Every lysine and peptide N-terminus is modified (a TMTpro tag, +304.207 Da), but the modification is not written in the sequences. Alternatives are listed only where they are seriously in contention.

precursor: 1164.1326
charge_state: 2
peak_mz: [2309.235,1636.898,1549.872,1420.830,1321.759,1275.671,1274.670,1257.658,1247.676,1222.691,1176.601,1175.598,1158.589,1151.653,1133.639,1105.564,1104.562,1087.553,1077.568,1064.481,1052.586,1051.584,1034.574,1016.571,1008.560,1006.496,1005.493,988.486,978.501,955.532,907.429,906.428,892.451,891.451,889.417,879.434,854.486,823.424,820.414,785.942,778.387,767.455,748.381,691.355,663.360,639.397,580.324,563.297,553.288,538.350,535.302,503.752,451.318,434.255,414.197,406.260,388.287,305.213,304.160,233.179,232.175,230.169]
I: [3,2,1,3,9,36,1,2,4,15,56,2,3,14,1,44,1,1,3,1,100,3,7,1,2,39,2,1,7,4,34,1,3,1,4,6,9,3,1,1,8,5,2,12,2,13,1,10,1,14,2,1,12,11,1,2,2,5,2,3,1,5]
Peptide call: EEQSEVVAVPTSQTSK (almost certain)
PTMs: only the fixed ones | Theoretical neutral mass: 2326.2513 Da | Explained intensity: 92% | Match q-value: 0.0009 | Neutral mass: 2326.251 Da
Interpreted peaks:
| m/z | ion |
|---|---|
| 305.21 | tag ion |
| 406.26 | a1 |
| 414.20 | internal PTSQ |
| 434.26 | b1 |
| 451.32 | y1 |
| 535.30 | a2 |
| 538.35 | y2 |
| 563.30 | b2 |
| 639.40 | y3 |
| 663.36 | a3 |
| 691.36 | b3 |
| 767.46 | y4 |
| 778.39 | b4 |
| 854.49 | y5 |
| 879.43 | a5 |
| 889.42 | b5-H2O |
| 907.43 | b5 |
| 955.53 | y6 |
| 978.50 | a6 |
| 988.49 | b6-H2O |
| 1006.50 | b6 |
| 1034.57 | y7-H2O |
| 1052.59 | y7 |
| 1077.57 | a7 |
| 1087.55 | b7-H2O |
| 1105.56 | b7 |
| 1133.64 | y8-H2O |
| 1151.65 | y8 |
| 1158.59 | b8-H2O |
| 1176.60 | b8 |
| 1222.69 | y9 |
| 1247.68 | a9 |
| 1257.66 | b9-H2O |
| 1275.67 | b9 |
| 1321.76 | y10 |
| 1420.83 | y11 |
| 1549.87 | y12 |
| 1636.90 | y13 |

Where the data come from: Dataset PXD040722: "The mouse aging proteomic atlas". Sample from Mus musculus. The sample: strain: C57BL/6J; genotype: wild type; mixed in run: ages 6, 15, 24 and 30 months. Protein cleavage by trypsin. Instrument: Orbitrap Fusion Lumos.